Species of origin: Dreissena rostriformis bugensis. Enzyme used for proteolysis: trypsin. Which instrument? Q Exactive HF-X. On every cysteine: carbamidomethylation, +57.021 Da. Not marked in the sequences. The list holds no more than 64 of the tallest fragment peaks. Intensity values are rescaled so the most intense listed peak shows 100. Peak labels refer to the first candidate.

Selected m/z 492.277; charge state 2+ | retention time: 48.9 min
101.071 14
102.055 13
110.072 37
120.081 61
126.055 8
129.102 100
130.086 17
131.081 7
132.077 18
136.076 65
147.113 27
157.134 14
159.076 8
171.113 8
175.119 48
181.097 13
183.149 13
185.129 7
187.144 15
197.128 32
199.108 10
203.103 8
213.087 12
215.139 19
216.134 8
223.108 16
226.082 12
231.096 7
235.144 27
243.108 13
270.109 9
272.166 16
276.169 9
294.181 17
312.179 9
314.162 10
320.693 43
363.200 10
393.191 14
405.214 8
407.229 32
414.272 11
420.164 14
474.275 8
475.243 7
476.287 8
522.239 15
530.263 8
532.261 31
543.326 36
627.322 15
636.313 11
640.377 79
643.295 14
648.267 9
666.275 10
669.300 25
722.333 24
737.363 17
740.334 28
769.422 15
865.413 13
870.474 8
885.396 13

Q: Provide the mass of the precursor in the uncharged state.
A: 982.539 Da. Working: subtract the proton mass 1.00728 from the m/z, then multiply by 2.

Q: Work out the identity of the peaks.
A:
102.055: E immonium
175.119: y1+
187.144: a2+
197.128: b2-H2O+
215.139: b2+
272.166: y5++
312.179: y6-NH3++
320.693: y6++
543.326: y5+
640.377: y6+
769.422: y7+
870.474: y8+

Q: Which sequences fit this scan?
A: LTEPPTAVR
Est. probability: 99%

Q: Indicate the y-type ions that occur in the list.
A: y1, y5, y6, y7 and y8.

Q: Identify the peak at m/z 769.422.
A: m/z 769.422 represents y7+, namely the last 7 residues (EPPTAVR), charge 1+.

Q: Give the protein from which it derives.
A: Cytochrome P450 20A1 (DPMN_065810, A0A9D3YXV1, Dreissena polymorpha), residues 211 to 219.